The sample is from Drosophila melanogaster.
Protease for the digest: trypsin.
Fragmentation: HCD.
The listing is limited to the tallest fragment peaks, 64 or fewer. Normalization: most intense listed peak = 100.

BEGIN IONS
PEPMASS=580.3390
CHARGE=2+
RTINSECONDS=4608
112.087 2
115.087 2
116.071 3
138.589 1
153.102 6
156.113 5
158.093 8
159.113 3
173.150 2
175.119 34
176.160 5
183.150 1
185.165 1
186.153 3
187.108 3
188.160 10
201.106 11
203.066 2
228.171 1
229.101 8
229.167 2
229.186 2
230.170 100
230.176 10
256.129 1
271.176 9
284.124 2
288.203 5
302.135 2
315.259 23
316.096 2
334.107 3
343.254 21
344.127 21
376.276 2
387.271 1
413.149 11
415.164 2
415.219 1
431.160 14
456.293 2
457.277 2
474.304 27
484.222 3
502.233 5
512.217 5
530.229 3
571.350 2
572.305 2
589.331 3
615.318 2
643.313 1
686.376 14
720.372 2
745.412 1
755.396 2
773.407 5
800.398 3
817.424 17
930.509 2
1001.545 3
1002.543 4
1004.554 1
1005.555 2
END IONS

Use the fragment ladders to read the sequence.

Charge 2+ and m/z 580.3390 put the neutral mass of the precursor at 1158.663 Da.

Take water plus a proton (19.018) as the start and read the y series from the C-terminus:
y1 175.119: +156.101 = R
y2 288.203: +113.084 = L/I
y3 387.271: +99.068 = V
y4 474.304: +87.033 = S
y5 589.331: +115.027 = D
y6 720.372: +131.041 = M
y7 817.424: +97.052 = P
Gap between the last y ion and the whole peptide (MH+): 342.25 = L/I with the terminal +229.16

The b ions, taken from the N-terminus, build up from a proton (1.007):
b1 343.254: +342.247 = L/I with the terminal +229.16
b3 571.350: +228.096 = perhaps D + L/I, or E + V, or M + P, or N + N (order unknown)
b4 686.376: +115.026 = D
b5 773.407: +87.031 = S
Interval from the last b ion to the full peptide (MH+ less H2O): 368.25 = an unassigned stretch

The matching peptide is (tmt)-IPMDSVLR; 1158.663 Da is its calculated mass. The masses do not tell L from I, so that choice is not read from the ladders.

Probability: 0.99
Matched peaks: 112.09 (immonium R-NH3); 158.09 (y1-NH3); 175.12 (y1); 230.17 (intact tag); 271.18 (y2-NH3); 284.12 (internal DSV-H2O); 288.20 (y2); 302.14 (internal DSV); 315.26 (a1); 316.10 (internal MDS-H2O); 334.11 (internal MDS); 343.25 (b1); 344.13 (internal PMD); 387.27 (y3); 415.22 (internal DSVL); 431.16 (internal PMDS); 456.29 (y4-H2O); 457.28 (y4-NH3); 474.30 (y4); 530.23 (internal PMDSV); 571.35 (b3); 572.31 (y5-NH3); 589.33 (y5); 643.31 (internal PMDSVL); 686.38 (b4); 720.37 (y6); 745.41 (a5); 755.40 (b5-H2O); 773.41 (b5); 800.40 (y7-NH3); 817.42 (y7)